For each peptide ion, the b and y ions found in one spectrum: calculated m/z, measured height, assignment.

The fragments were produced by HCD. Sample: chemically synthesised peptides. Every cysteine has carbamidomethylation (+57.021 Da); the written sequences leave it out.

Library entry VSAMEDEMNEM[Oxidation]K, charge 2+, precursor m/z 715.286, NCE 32
MZ 147.113 INT 11 "y1"
MZ 187.108 INT 42 "b2"
MZ 258.145 INT 47 "b3"
MZ 294.148 INT 34 "y2"
MZ 389.185 INT 6 "b4"
MZ 423.191 INT 18 "y3"
MZ 518.228 INT 3 "b5"
MZ 537.234 INT 48 "y4"
MZ 586.717 INT 8 "y9^2"
MZ 668.274 INT 37 "y5"
MZ 797.317 INT 35 "y6"
MZ 912.344 INT 100 "y7"
MZ 1041.386 INT 94 "y8"
MZ 1136.423 INT 3 "b10"
MZ 1172.427 INT 47 "y9"
MZ 1243.464 INT 42 "y10"
MZ 1330.496 INT 31 "y11"

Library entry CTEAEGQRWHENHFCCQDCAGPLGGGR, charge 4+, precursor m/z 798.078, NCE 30
MZ 175.119 INT 4 "y1"
MZ 262.086 INT 16 "b2"
MZ 278.664 INT 39 "y6^2"
MZ 289.162 INT 7 "y3"
MZ 307.174 INT 13 "y7^2"
MZ 346.183 INT 53 "y4"
MZ 391.128 INT 8 "b3"
MZ 422.708 INT 5 "y9^2"
MZ 459.267 INT 24 "y5"
MZ 462.165 INT 3 "b4"
MZ 556.320 INT 68 "y6"
MZ 613.342 INT 100 "y7"
MZ 628.267 INT 4 "b10^2"
MZ 648.262 INT 4 "b15^3"
MZ 684.379 INT 49 "y8"
MZ 692.789 INT 1 "b11^2"
MZ 701.605 INT 3 "b16^3"
MZ 744.292 INT 5 "b17^3"
MZ 749.810 INT 3 "b12^2"
MZ 782.634 INT 32 "b18^3"
MZ 818.339 INT 10 "b13^2"
MZ 835.977 INT 8 "b19^3"
MZ 844.409 INT 24 "y9"
MZ 867.034 INT 7 "y22^3"
MZ 878.664 INT 5 "b21^3"
MZ 891.874 INT 8 "b14^2"
MZ 903.367 INT 1 "y16^2"
MZ 910.049 INT 4 "y23^3"
MZ 932.389 INT 3 "b8"
MZ 933.728 INT 9 "y24^3"
MZ 959.436 INT 18 "y10"
MZ 976.742 INT 15 "y25^3"
MZ 1010.424 INT 5 "y26^3"
MZ 1051.904 INT 5 "b16^2"
MZ 1087.495 INT 3 "y11"
MZ 1115.934 INT 4 "b17^2"
MZ 1118.468 INT 1 "b9"
MZ 1173.447 INT 14 "b18^2"
MZ 1247.526 INT 3 "y12"
MZ 1253.462 INT 3 "b19^2"
MZ 1255.527 INT 3 "b10"
MZ 1288.981 INT 3 "b20^2"
MZ 1317.492 INT 9 "b21^2"
MZ 1407.556 INT 3 "y13"

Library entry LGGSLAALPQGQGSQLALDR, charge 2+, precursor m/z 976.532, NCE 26
MZ 175.119 INT 2 "y1"
MZ 290.146 INT 2 "y2"
MZ 315.166 INT 2 "b4"
MZ 403.230 INT 2 "y3"
MZ 428.250 INT 3 "b5"
MZ 474.267 INT 3 "y4"
MZ 499.287 INT 4 "b6"
MZ 570.325 INT 18 "b7"
MZ 635.331 INT 7 "y12^2"
MZ 683.409 INT 24 "b8"
MZ 691.873 INT 3 "y13^2"
MZ 859.463 INT 5 "y8"
MZ 1044.543 INT 6 "y10"
MZ 1093.600 INT 2 "b12"
MZ 1172.602 INT 2 "y11"
MZ 1269.655 INT 100 "y12"
MZ 1382.739 INT 15 "y13"
MZ 1453.776 INT 9 "y14"
MZ 1524.813 INT 4 "y15"

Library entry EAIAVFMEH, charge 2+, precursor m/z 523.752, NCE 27
MZ 156.077 INT 51 "y1"
MZ 201.087 INT 38 "b2"
MZ 285.119 INT 16 "y2"
MZ 314.171 INT 14 "b3"
MZ 331.652 INT 2 "y5^2"
MZ 385.208 INT 8 "b4"
MZ 416.160 INT 21 "y3"
MZ 423.713 INT 6 "y7^2"
MZ 484.277 INT 2 "b5"
MZ 563.228 INT 100 "y4"
MZ 662.297 INT 62 "y5"
MZ 733.334 INT 85 "y6"
MZ 846.418 INT 21 "y7"
MZ 917.455 INT 2 "y8"

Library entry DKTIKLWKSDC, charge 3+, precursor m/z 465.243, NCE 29
MZ 179.048 INT 65 "y1"
MZ 244.129 INT 25 "b2"
MZ 293.682 INT 2 "b5^2"
MZ 294.075 INT 8 "y2"
MZ 345.177 INT 16 "b3"
MZ 348.145 INT 2 "y5^2"
MZ 350.224 INT 17 "b6^2"
MZ 381.107 INT 8 "y3"
MZ 404.687 INT 18 "y6^2"
MZ 443.263 INT 3 "b7^2"
MZ 458.261 INT 20 "b4"
MZ 468.734 INT 49 "y7^2"
MZ 507.311 INT 4 "b8^2"
MZ 509.202 INT 39 "y4"
MZ 525.276 INT 16 "y8^2"
MZ 550.827 INT 11 "b9^2"
MZ 575.800 INT 100 "y9^2"
MZ 586.356 INT 14 "b5"
MZ 608.340 INT 29 "b10^2"
MZ 639.847 INT 5 "y10^2"
MZ 695.282 INT 67 "y5"
MZ 699.440 INT 2 "b6"
MZ 808.366 INT 33 "y6"
MZ 885.519 INT 2 "b7"
MZ 936.461 INT 14 "y7"